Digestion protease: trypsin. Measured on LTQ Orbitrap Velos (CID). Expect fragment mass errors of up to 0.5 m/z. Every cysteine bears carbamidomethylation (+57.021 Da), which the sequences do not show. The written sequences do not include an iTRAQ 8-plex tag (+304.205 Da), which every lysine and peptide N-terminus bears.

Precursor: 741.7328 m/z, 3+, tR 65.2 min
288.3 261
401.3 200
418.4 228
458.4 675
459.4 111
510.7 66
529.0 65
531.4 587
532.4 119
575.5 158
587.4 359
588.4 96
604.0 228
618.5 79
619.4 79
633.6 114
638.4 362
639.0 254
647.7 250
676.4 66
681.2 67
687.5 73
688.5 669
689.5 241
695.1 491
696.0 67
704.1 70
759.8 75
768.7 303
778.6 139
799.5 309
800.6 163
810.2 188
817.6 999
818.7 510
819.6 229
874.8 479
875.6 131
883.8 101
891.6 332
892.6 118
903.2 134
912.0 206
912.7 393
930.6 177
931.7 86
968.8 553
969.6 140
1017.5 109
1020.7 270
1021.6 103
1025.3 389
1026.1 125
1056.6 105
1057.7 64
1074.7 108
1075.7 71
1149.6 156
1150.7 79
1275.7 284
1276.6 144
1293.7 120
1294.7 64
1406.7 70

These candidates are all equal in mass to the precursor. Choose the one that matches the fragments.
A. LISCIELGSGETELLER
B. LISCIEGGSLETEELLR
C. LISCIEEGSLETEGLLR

C, i.e. LISCIEEGSLETEGLLR. Matched b and y ions stand at 7 for A, 9 for B and 19 for C.

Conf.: almost certain
Fragment annotation: 288.3 (y2), 401.3 (y3), 418.4 (b1), 458.4 (y4), 459.4 (y4 isotope), 529.0 (y10-H2O++), 531.4 (b2), 532.4 (b2 isotope), 575.5 (b7++), 587.4 (y5), 588.4 (y5 isotope), 604.0 (b8++), 618.5 (b3), 638.4 (b9-H2O++), 647.7 (b9++), 688.5 (y6), 689.5 (y6 isotope), 695.1 (b10-H2O++), 704.1 (b10++), 768.7 (b11++), 778.6 (b4), 799.5 (y7-H2O), 800.6 (y7-H2O isotope), 810.2 (b12-H2O++), 817.6 (y7), 818.7 (y7 isotope), 883.8 (b13++), 891.6 (b5), 892.6 (b5 isotope), 903.2 (b14-H2O++ or y16++), 912.0 (b14++), 930.6 (y8), 931.7 (y8 isotope), 968.8 (b15++), 1020.7 (b6), 1021.6 (b6 isotope), 1025.3 (b16++), 1056.6 (y10-H2O), 1074.7 (y10), 1075.7 (y10 isotope), 1149.6 (b7), 1150.7 (b7 isotope), 1293.7 (b9), 1294.7 (b9 isotope), 1406.7 (b10)